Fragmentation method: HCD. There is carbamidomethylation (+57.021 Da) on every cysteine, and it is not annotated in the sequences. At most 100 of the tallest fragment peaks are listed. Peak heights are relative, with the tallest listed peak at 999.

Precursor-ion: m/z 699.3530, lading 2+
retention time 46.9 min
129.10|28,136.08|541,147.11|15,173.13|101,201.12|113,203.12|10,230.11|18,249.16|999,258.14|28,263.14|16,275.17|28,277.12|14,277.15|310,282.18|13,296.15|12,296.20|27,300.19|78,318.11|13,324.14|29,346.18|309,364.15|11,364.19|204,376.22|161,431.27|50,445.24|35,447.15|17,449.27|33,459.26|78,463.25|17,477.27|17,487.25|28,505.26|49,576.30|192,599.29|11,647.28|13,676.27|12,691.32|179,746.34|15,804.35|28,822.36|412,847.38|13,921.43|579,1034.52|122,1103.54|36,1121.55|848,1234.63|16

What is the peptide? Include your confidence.
YISIVMDAETQK, 99%

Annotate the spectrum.
y(1)-H2O	129.10
Y immonium	136.08
y(1)	147.11
internal IS-CO	173.13
internal IS	201.12
internal TQ	230.11
a(2)	249.16
y(2)-NH3	258.14
y(2)	275.17
b(2)	277.15
internal SIV-H2O	282.18
internal SIV	300.19
internal MDA	318.11
b(3)-H2O	346.18
b(3)	364.19
y(3)	376.22
internal MDAE	447.15
a(4)	449.27
b(4)-H2O	459.26
b(4)	477.27
y(4)-H2O	487.25
y(4)	505.26
y(5)	576.30
y(6)	691.32
y(7)-H2O	804.35
y(7)	822.36
y(8)	921.43
y(9)	1034.52
y(10)-H2O	1103.54
y(10)	1121.55
y(11)	1234.63

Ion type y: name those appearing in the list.
y1, y2, y3, y4, y5, y6, y7, y8, y9, y10 and y11.